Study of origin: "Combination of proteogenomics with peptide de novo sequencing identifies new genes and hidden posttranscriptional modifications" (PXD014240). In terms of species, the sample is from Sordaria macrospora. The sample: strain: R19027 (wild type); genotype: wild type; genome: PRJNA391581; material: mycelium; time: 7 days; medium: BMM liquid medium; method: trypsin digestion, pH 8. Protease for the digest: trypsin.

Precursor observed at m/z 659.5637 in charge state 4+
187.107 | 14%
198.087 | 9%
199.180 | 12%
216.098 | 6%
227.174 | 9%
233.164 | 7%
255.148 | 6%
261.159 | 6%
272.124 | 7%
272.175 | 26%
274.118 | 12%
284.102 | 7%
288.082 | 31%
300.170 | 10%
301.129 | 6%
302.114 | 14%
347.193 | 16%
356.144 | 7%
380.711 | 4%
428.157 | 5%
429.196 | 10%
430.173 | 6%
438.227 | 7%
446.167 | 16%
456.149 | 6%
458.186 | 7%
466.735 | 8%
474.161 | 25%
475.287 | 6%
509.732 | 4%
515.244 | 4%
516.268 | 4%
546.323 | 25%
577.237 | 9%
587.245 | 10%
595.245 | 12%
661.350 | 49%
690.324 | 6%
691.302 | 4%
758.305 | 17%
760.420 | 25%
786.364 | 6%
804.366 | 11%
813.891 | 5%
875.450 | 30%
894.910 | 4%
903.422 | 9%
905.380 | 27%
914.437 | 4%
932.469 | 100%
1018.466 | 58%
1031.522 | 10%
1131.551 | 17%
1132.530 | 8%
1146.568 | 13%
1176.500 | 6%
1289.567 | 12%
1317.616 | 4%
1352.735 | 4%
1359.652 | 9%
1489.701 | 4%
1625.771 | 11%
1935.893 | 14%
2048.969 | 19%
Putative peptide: DGDWILFYHEGGVDVGDVDAKAEK 99%
Elemental formula: C118H171N29O40
Calculated monoisotopic mass: 2634.2238 Da
Explained intensity: 66%
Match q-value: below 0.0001
Organism: Sordaria macrospora
Precursor neutral mass: 2634.226 Da
Order taken from the database: D1-D3, H9-E10, G11-V13, A22-K24
Peak identities:
internal-IL-CO	199.180
internal-IL	227.174
internal-LF-CO	233.164
internal-LF	261.159
internal-GVD	272.124
internal-WI-CO	272.175
internal-DW-CO	274.118
b3	288.082
internal-WI	300.170
internal-YH	301.129
internal-DW	302.114
y3	347.193
y7²⁺	380.711
internal-YHE	430.173
y8²⁺	438.227
a4	446.167
b4-H2O	456.149
y9²⁺	466.735
b4	474.161
y4	475.287
y10²⁺	516.268
y5	546.323
internal-FYHE	577.237
b5	587.245
y6	661.350
y7	760.420
y8	875.450
y17²⁺	894.910
y9	932.469
y10	1031.522
y11	1146.568
y14	1359.652
b13	1489.701
y16	1625.771
y18	1935.893
y19	2048.969